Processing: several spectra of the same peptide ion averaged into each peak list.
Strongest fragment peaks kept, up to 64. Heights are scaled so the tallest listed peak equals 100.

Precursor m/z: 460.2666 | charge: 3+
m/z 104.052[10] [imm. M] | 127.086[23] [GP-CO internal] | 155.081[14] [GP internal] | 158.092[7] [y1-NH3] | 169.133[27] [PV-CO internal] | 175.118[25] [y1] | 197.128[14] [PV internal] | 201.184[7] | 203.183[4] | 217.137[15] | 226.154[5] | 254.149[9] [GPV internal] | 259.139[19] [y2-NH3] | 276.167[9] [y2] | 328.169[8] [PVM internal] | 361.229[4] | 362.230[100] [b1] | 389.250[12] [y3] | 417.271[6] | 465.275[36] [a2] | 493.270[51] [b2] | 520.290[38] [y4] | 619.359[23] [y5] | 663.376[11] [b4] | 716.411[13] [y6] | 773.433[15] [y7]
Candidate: (itraq8)-GMIGPVMITR
Match probability: 0.99
Formula: C53[13C]7H107N16[15N]O15S2 | Calculated mass: 1377.7779 Da | Intensity explained: 92% | Protein match: Myrosinase 1 (TGG1, P37702) | Position in protein: 269-278 | Order not fixed by the main ion series: none

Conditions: Sample origin: Arabidopsis thaliana. Precursor fragmentation: HCD.